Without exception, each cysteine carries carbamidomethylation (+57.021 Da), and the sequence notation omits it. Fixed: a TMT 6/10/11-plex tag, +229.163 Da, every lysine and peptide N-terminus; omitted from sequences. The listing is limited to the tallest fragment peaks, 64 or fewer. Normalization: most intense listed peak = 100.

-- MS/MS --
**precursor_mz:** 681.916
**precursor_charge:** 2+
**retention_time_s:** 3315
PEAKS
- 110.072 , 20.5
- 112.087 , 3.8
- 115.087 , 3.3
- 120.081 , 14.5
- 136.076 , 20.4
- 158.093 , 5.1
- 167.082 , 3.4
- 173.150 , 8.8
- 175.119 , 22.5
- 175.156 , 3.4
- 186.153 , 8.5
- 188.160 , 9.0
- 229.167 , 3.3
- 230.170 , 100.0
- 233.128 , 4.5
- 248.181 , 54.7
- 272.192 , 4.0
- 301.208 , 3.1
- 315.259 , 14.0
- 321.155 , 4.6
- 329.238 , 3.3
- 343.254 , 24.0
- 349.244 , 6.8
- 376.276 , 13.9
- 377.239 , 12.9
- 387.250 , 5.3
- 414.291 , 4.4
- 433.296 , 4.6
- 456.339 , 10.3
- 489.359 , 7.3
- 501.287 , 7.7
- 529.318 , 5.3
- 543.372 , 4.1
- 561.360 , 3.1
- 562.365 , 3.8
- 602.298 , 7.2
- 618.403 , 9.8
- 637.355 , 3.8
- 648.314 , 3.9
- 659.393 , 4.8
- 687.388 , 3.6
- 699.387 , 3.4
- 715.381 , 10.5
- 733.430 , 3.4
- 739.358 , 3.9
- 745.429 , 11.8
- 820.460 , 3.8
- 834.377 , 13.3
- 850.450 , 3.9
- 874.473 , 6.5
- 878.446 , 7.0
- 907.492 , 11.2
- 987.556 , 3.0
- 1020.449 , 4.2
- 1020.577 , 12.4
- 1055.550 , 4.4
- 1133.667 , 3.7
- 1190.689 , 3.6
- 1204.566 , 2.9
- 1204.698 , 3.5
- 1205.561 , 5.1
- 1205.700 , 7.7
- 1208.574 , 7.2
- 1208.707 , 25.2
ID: LLSSDELK
P(correct): 99%
Alternative assignments: none in contention
PTMs: only the fixed ones | Chemical formula: C55[13C]8H109N11[15N]2O19 | Calculated mass: 1361.8172 Da | Matched intensity: 38% | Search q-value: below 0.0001 | Protein's organism: Synechococcus elongatus | Neutral mass: 1361.817 Da | Residues whose order the peaks leave open: none
What each peak is: 230.17 (tag ion); 343.25 (b1); 315.26 (a1); 376.28 (y1); 1020.58 (y7); 745.43 (b5); 907.49 (y6); 456.34 (b2); 618.40 (y3); 489.36 (y2); 874.47 (b6); 543.37 (b3); 820.46 (y5); 733.43 (y4); 987.56 (b7)

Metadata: This sample is of Synechococcus elongatus PCC 7942 = FACHB-805 origin. Recorded for this sample: strain: PCC 7942; method: TMT labelling, nanoLC-MS/MS Q Exactive HF-X, HCD DDA; mixed conditions: uninduced, 2 h induced, 4 h induced degron system (3 replicates each). The protease used was trypsin.